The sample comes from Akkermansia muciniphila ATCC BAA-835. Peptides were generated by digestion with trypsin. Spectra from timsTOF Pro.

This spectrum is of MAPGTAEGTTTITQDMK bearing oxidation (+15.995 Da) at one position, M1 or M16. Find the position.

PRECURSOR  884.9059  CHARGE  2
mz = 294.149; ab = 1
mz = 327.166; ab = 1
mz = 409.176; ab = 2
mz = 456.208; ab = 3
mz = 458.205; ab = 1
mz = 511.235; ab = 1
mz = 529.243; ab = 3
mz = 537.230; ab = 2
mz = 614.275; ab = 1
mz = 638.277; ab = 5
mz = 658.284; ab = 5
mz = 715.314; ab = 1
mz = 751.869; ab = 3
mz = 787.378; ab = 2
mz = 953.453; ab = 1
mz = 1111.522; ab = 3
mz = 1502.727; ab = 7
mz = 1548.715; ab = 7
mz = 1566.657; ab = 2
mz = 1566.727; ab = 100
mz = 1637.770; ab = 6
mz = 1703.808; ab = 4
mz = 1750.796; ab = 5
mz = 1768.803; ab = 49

The site turns out to be M16: MAPGTAEGTTTITQDM[Oxidation]K. The site that agrees with y5 at 638.277, y15 at 1566.727 and y16 at 1637.770 is M16 and not M1.

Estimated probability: 0.99
What each peak is: 294.149 y2; 409.176 y3; 537.230 y4; 638.277 y5; 953.453 y8; 1111.522 y10; 1566.727 y15; 1637.770 y16; 458.205 b5; 529.243 b6; 658.284 b7; 715.314 b8; 1502.727 y15-CH4SO; 1548.715 y15-H2O; 511.235 b6-H2O; 1768.803 precursor; 327.166 APGT internal; 456.208 PGTAE internal